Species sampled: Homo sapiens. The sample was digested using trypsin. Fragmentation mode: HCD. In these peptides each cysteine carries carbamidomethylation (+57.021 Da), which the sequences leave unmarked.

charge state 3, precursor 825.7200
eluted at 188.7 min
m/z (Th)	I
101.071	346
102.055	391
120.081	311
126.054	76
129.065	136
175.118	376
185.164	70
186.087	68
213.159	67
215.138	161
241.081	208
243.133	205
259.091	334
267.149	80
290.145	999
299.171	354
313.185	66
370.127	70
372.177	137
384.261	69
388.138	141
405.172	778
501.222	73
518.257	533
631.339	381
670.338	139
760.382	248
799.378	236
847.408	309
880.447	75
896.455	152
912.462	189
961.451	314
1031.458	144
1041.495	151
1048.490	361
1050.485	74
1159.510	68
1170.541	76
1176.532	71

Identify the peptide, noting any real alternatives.
LGQLEEELEEEQSNSELLN[Deamidated]DR (99%)

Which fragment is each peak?
175.118,y_1
290.145,y_2
405.172,y_3
518.257,y_4
631.339,y_5
760.382,y_6
847.408,y_7
961.451,y_8
1048.490,y_9
1176.532,y_10
299.171,b_3
670.338,b_6
799.378,b_7
912.462,b_8
1041.495,b_9
1170.541,b_10
501.222,y_4-NH3
372.177,y_6-NH3^2
1031.458,y_9-NH3
1159.510,y_10-NH3
186.087,internal GQ
215.138,internal LE-CO
241.081,internal EE-H2O
243.133,internal LE
259.091,internal EE
101.071,imm(Q)
102.055,imm(E)